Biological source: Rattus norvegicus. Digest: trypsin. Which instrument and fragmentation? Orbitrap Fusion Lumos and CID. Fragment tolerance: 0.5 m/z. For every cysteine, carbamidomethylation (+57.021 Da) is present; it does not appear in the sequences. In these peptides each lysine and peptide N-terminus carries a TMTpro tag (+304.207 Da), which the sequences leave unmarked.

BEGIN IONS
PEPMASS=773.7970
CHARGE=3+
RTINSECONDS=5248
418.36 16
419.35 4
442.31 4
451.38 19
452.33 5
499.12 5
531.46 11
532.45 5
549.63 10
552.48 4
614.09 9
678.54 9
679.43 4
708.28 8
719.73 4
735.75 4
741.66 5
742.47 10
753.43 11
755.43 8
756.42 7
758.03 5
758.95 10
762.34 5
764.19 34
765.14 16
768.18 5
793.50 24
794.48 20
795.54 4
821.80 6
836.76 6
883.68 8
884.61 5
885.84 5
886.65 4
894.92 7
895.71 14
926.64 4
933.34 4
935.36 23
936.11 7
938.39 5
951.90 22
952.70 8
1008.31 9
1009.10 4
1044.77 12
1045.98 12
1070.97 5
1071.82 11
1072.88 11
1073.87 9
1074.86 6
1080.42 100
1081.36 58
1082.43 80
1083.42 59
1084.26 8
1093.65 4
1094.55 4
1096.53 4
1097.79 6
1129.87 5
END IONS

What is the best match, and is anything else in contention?
LIFDGNEETLKK, probability 0.99

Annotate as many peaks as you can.
b1+ at 418.36 | b1+ 13C at 419.35 | y1+ at 451.38 | y1+ 13C at 452.33 | b2+ at 531.46 | b2+ 13C at 532.45 | y4++ at 549.63 | y5++ at 614.09 | b3+ at 678.54 | b3+ 13C at 679.43 | y8++ at 764.19 | b4+ at 793.50 | y2+ at 883.68 | y2+ 13C at 884.61 | b11++ at 935.36 | y11++ at 951.90 | b7+ at 1093.65 | y4+ at 1097.79

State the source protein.
Carnitine O-palmitoyltransferase 2, mitochondrial (Cpt2, P18886), residues 306 to 317.

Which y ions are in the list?
y1, y2, y4, y5, y8 and y11.

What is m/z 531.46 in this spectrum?
What appears at m/z 531.46 is b2+, namely the first 2 residues (LI), charge 1+.